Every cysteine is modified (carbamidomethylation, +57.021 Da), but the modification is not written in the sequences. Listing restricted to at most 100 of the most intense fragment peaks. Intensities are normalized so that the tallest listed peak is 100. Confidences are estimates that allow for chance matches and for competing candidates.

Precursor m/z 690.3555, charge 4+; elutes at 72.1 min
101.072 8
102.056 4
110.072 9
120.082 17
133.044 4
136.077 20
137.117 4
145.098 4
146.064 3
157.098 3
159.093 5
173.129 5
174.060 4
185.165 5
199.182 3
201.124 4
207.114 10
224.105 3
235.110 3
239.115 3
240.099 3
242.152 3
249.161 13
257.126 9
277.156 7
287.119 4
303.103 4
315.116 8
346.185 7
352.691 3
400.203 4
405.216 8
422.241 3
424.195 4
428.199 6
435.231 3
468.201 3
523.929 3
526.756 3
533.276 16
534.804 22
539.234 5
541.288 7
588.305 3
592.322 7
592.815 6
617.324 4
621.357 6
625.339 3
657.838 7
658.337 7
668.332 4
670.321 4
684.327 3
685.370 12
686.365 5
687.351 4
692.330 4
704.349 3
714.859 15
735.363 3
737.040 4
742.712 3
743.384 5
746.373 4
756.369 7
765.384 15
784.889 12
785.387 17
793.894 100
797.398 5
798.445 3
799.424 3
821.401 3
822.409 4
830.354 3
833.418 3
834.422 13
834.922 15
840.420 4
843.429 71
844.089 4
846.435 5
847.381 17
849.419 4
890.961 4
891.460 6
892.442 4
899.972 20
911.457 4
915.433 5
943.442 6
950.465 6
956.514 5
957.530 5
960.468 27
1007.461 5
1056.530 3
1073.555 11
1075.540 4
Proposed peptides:
- YLQQPGCLLVGTNMDNRLPLENGR (prob. 99%)
Modifications: only the fixed ones; Chemical formula: C117H192N36O37S2; Calculated monoisotopic mass: 2757.3691 Da; Mass error: +8.6 ppm; Intensity explained: 68%; Bonds covered: 15 of 23; Protein match: Glycerol-3-phosphate phosphatase (PGP, A6NDG6); Residues: 187-210; Observed mass: 2757.393 Da; Stretches of unproven order: Y1-L2, P5-G6, N16-L18, P19-E21, N22-R24
Annotated peaks: 101.072 (immonium Q) | 102.056 (immonium E) | 133.044 (immonium C(cam)) | 136.077 (immonium Y) | 157.098 (internal VG) | 242.152 (internal LQ) | 249.161 (a2) | 257.126 (internal QQ) | 277.156 (b2) | 315.116 (internal PGC) | 346.185 (y3) | 405.216 (b3) | 428.199 (internal PGCL) | 533.276 (b4) | 534.804 (y9++) | 541.288 (internal PGCLL) | 592.322 (y10++) | 657.838 (y11++) | 658.337 (y11++ 13C) | 670.321 (b6-NH3) | 685.370 (y6) | 687.351 (b6) | 714.859 (y12++) | 742.712 (y20+++) | 765.384 (y13++) | 784.889 (y14-H2O++) | 785.387 (y14-H2O++ 13C) | 793.894 (y14++) | 830.354 (b7-NH3) | 834.422 (y15-H2O++) | 834.922 (y15-NH3++) | 843.429 (y15++) | 847.381 (b7) | 890.961 (y16-H2O++) | 891.460 (y16-NH3++) | 899.972 (y16++) | 943.442 (b8-NH3) | 956.514 (y17++) | 960.468 (b8) | 1056.530 (b9-NH3) | 1073.555 (b9)

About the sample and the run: Sample species: Homo sapiens. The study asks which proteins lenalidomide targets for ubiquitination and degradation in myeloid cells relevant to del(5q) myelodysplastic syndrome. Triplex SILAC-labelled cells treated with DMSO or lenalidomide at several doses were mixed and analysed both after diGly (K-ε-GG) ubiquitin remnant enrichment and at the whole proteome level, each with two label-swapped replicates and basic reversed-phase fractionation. Recorded for this sample: extract: whole proteome; method: triplex SILAC (light/medium/heavy), basic reversed-phase fractionation, Q Exactive; silac mix: light DMSO, medium lenalidomide 1 uM, heavy lenalidomide 10 uM; fraction: 18. The digest was prepared with trypsin. Note that fragmentation was by HCD.